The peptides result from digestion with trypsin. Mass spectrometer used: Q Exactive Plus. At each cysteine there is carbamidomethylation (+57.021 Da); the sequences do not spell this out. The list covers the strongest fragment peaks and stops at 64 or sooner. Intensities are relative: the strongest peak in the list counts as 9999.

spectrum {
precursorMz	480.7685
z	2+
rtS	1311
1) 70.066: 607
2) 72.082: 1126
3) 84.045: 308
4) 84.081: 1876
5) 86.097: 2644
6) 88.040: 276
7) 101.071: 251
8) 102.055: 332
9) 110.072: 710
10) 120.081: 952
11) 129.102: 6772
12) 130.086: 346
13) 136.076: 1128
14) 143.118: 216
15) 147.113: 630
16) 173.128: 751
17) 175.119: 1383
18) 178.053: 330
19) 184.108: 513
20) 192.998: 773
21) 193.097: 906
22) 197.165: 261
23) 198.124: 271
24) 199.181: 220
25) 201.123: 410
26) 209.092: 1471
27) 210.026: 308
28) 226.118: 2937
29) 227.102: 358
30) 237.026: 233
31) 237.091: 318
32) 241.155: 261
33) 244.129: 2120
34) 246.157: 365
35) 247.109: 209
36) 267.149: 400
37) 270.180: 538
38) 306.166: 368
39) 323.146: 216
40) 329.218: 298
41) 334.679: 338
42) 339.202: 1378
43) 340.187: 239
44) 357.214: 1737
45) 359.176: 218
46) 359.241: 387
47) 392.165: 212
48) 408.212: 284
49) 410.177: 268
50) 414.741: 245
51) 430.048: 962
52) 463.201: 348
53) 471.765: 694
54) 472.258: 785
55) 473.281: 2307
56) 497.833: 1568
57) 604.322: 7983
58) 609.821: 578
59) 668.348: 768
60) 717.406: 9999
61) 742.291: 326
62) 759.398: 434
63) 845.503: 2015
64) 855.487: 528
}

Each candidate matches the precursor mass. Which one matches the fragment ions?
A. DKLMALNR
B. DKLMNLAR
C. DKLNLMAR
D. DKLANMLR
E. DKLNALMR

Answer: B

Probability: 0.99
Marked peaks: y(1) 175.119; y(2) 246.157; y(3) 359.241; y(4) 473.281; y(5) 604.322; y(6) 717.406; y(7) 845.503; b(2) 244.129; b(3) 357.214; y(7)-NH3^2 414.741; b(2)-H2O 226.118; b(2)-NH3 227.102; b(3)-H2O 339.202; b(3)-NH3 340.187; a(1) 88.040; a(3) 329.218; precursor-H2O^2 471.765; precursor-NH3^2 472.258; internal LMN 359.176; imm K-NH3 84.081; imm L/I 86.097